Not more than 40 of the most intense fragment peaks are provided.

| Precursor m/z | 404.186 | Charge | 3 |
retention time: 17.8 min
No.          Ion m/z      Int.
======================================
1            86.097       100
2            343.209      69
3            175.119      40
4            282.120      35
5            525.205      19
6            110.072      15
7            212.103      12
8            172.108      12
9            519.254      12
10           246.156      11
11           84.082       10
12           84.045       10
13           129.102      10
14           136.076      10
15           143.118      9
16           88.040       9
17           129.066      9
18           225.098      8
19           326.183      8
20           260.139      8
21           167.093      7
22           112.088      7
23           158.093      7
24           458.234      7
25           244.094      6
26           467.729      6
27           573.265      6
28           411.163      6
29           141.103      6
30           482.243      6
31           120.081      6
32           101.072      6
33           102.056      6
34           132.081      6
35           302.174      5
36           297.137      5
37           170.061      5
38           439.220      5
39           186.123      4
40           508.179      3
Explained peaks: y1 (175.12), y2 (246.16), y3 (343.21), y3++ (172.11), y4 (458.23), y5 (573.27), b2 (282.12), b3 (411.16), b4 (525.21), y1-NH3 (158.09), y3-NH3 (326.18), b4-NH3 (508.18), int EN (244.09), imm. E-H2O (84.05), imm. L/I (86.10), imm. D (88.04), imm. E (102.06), imm. H (110.07), imm. R-NH3 (112.09)
Peptide: [+57.0215]-SHENIDDPAR (55%); or SH[+57.0215]ENIDDPAR (20%)
The doubt is over which residue is modified.
Observed mass: 1209.536 Da

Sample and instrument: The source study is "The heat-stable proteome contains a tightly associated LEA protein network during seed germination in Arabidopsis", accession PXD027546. Sampled organism(s): Arabidopsis thaliana. Experimental condition: strain: Col-0; genotype: wild type; extract: heat-stable protein fraction. The proteins had been digested by trypsin. Tandem mass spectra were obtained on Q Exactive HF by means of HCD fragmentation.